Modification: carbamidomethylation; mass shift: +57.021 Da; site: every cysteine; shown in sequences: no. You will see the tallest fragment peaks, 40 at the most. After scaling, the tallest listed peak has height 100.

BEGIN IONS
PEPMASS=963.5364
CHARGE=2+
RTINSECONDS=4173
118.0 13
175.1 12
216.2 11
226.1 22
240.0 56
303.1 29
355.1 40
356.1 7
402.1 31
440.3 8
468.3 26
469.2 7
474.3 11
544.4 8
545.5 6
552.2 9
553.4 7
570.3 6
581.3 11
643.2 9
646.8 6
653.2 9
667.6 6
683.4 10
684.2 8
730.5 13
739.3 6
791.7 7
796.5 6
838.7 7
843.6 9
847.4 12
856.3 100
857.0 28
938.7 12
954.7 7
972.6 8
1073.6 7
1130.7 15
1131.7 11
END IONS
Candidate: SQPQEIIGTELSVQIKR
P(correct): 99%
Elemental formula: C83H144N24O28
Calculated monoisotopic mass: 1925.0582 Da
Explained intensity: 41%
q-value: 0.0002
Source protein: DUF4136 domain-containing protein (N4G62_14685, A0ABU5LU86)
Location: 137-153
Peaks accounted for:
mz,ion
856.3,y(15)²⁺
303.1,y(2)
1130.7,y(10)
730.5,y(6)
175.1,y(1)
216.2,b(2)
1131.7,y(10) M+1
683.4,b(6)
843.6,y(7)
552.2,b(5)-H2O
544.4,y(4)
972.6,y(8)
1073.6,y(9)
570.3,b(5)
796.5,b(7)

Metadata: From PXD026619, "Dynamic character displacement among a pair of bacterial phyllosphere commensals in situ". The study covers Rhizobium sp. Leaf68 and Sphingomonas sp. Leaf257. Enzyme used for proteolysis: trypsin. Peptides were fragmented with HCD and the spectra were recorded on Orbitrap Fusion. Expect fragment mass errors of up to 0.5 m/z.